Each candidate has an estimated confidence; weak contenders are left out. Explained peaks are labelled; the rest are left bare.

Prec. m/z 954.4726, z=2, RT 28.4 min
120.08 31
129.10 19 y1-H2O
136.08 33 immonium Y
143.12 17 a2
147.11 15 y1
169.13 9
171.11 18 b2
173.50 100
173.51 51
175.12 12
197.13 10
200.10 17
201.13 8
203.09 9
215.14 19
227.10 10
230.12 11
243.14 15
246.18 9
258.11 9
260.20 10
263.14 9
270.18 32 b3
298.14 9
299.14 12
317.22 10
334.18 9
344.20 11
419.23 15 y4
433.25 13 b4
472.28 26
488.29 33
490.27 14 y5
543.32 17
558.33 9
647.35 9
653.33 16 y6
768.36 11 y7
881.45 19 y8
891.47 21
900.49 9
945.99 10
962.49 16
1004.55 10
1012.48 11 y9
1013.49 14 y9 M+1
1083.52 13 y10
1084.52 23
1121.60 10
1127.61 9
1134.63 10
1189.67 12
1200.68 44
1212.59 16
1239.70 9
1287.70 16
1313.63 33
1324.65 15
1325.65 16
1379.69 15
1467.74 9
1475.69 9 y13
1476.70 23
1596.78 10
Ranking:
1. GLVYYTQAMIDYATNGK [0.99]
PTMs: none; Formula: C86H130N20O27S; Calculated mass: 1906.9135 Da; Precursor mass error: +9.0 ppm; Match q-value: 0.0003; Observed mass: 1906.931 Da; Peptide ends: one end was not made by the enzyme; Residues whose order the peaks leave open: G1-L2, Y5-Q7, T14-G16

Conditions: Species: Saccharomyces cerevisiae. Experimental condition: method: nano C18 LC, Orbitrap Fusion DDA, label-free. enzyme=trypsin. Acquired with HCD fragmentation.